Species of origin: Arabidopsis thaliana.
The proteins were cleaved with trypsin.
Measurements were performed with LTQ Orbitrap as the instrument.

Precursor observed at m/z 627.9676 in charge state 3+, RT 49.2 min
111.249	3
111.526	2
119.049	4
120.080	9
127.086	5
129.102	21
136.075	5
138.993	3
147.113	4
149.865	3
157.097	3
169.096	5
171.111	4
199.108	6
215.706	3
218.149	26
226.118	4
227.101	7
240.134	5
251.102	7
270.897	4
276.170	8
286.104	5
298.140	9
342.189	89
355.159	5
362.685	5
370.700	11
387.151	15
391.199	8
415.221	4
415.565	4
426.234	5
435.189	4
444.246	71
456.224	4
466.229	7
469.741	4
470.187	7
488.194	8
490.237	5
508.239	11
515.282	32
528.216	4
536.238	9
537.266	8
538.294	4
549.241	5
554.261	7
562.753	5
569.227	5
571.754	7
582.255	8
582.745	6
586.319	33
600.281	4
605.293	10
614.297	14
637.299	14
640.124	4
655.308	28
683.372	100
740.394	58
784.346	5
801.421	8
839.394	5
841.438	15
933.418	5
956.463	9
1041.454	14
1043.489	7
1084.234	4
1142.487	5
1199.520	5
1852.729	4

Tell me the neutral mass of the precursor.
1880.881 Da, the result of (m/z minus 1.00728) times 3.

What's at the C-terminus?
Lysine (K)

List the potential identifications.
FKDYTPSSDTGPAAPEAK 99%

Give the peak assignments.
y1+	147.11
y2+	218.15
y4+	444.25
y5+	515.28
y6+	586.32
y7+	683.37
y7++	342.19
y8+	740.39
y8++	370.70
y9+	841.44
y10+	956.46
y13++	614.30
b2+	276.17
b3+	391.20
b4+	554.26
b5+	655.31
b7+	839.39
b9+	1041.45
b10++	571.75
b11+	1199.52
y1-H2O+	129.10
y4-H2O+	426.23
y13-H2O++	605.29
b5-H2O+	637.30
b10-H2O++	562.75
int(PA)	169.10
int(TP-CO)	171.11
int(TP)	199.11
int(GPA)	226.12
int(PE)	227.10
int(PAA)	240.13
int(APE)	298.14
int(PSSD)	387.15
int(PAAPE)	466.23
int(KDYT)	508.24
int(PAAPEA)	537.27
imm F	120.08
imm Y	136.08

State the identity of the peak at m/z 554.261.
That peak, m/z 554.261, is b4+: the first 4 residues (FKDY), charge 1+.

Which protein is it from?
Dihydrolipoyllysine-residue acetyltransferase component 2 of pyruvate dehydrogenase complex, mitochondrial (At3g13930, Q8RWN9), residues 196 to 213; number of other genes with the same peptide: 4.

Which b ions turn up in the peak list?
b2, b3, b4, b5, b7, b9, b10 and b11.

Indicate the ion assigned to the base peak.
m/z 683.372 is labelled y7+, which refers to the last 7 residues (PAAPEAK), charge 1+.